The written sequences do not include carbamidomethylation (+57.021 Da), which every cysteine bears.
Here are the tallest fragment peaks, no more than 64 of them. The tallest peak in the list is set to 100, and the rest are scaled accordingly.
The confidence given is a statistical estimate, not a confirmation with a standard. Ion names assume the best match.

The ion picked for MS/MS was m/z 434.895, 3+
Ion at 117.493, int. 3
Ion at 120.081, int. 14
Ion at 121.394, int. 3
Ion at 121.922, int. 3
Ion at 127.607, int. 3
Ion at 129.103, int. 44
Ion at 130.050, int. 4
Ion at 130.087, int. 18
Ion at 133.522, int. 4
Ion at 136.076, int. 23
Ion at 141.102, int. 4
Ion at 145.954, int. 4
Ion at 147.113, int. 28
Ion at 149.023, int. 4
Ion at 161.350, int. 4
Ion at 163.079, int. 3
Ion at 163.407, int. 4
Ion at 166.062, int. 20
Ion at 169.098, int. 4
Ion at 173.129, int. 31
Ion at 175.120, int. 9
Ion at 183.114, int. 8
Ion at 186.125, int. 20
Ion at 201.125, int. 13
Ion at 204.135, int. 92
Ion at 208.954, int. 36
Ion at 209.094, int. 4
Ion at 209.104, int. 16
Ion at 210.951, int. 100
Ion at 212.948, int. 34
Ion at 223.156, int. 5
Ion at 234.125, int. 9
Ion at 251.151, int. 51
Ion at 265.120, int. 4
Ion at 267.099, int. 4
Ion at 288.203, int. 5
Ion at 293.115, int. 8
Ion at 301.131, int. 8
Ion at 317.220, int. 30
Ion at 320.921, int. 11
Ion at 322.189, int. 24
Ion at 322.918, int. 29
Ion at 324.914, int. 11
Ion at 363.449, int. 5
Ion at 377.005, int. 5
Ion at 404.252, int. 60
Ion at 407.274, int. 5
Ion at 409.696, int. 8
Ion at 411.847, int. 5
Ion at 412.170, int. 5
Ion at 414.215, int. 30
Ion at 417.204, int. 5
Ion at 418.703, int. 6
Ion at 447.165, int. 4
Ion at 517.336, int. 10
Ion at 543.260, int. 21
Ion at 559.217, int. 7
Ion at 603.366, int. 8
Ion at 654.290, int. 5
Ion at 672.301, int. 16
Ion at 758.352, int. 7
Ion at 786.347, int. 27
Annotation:
y2: 204.135
y4: 404.252
b2: 251.151
y1-H2O: 129.103
internal LS-CO: 173.129
b3: 414.215
y3: 317.220
y1: 147.113
b6: 786.347
immonium Y: 136.076
b4: 543.260
y2-H2O: 186.125
y1-NH3: 130.087
b5: 672.301
internal LS: 201.125
y5: 517.336
internal YE: 293.115
internal HY: 301.131
internal LS-H2O: 183.114
internal HYEE: 559.217
a6: 758.352
b5-H2O: 654.290
a2: 223.156
internal YE-CO: 265.120
Top candidate: IHYEENLSIGK 0.99
Explained intensity: 57%
Cleavages seen: 9 of 10
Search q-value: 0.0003
Source protein: Myosin K, putative (PBANKA_0908500, A0A509AJF0)
Stretches of unproven order: I1-H2

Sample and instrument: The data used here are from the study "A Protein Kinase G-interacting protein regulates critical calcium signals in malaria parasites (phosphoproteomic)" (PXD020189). Species: Plasmodium berghei ANKA. Experimental condition: strain: ANKA. The protease here was trypsin. Instrument for these spectra: Orbitrap Fusion Lumos.